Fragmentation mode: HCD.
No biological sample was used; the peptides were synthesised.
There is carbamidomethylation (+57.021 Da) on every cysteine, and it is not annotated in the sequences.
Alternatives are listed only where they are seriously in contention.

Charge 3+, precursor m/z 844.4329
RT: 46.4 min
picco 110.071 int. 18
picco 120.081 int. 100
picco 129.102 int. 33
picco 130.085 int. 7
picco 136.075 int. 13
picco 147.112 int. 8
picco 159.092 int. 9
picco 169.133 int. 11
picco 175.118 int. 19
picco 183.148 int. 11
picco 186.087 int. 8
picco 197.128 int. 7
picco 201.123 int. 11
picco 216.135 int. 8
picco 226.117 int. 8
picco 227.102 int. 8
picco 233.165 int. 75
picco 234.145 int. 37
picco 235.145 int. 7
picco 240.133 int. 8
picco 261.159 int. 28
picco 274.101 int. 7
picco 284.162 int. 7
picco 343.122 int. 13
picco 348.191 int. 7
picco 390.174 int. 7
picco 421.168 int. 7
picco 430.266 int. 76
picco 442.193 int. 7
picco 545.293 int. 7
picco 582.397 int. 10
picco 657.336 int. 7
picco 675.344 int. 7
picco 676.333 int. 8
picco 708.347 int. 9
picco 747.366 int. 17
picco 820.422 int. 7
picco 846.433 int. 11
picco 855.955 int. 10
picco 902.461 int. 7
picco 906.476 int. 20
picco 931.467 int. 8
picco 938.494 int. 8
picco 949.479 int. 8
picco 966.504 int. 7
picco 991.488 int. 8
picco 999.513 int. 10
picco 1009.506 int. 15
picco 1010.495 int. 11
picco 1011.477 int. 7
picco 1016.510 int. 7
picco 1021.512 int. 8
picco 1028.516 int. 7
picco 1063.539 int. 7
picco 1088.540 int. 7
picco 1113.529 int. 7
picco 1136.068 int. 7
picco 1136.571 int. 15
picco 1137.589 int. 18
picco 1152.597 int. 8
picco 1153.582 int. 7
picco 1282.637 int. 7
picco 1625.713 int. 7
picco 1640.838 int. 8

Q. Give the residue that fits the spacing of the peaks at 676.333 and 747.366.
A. The distance between the peaks is 71.033, which fits the residue mass of alanine (A), 71.037.

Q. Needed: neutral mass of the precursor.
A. First m/z − 1.00728, then × 3: 2530.277 Da.

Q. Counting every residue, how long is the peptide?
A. 24 residues in total.

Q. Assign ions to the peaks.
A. {"147.112": "y1 +K", "234.145": "y2 +S", "430.266": "y4 +PV", "545.293": "y5 +D", "676.333": "y6 +M", "747.366": "y7 +A", "846.433": "y8 +V", "1009.506": "y9 +Y", "1137.589": "y10 +K", "820.422": "y15(2+)", "855.955": "y16(2+) +A", "906.476": "y17(2+) +T", "999.513": "y19(2+) +SV", "1136.068": "y22(2+) +SDA", "261.159": "b2 +FL", "348.191": "b3 +S", "949.479": "b10", "129.102": "y1-H2O", "130.085": "y1-NH3", "216.135": "y2-H2O", "991.488": "y9-H2O", "931.467": "b10-H2O", "233.165": "a2", "169.133": "internal PV-CO", "186.087": "internal AGG", "197.128": "internal PV", "201.123": "internal LS", "274.101": "internal SDA", "284.162": "internal PVS", "390.174": "internal GGFQ", "120.081": "imm. F", "136.075": "imm. Y", "1136.571": "y22(2+) isotope"}

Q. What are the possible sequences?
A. FLSDASVTAGGFQIKYVAMDPVSK, probability 99%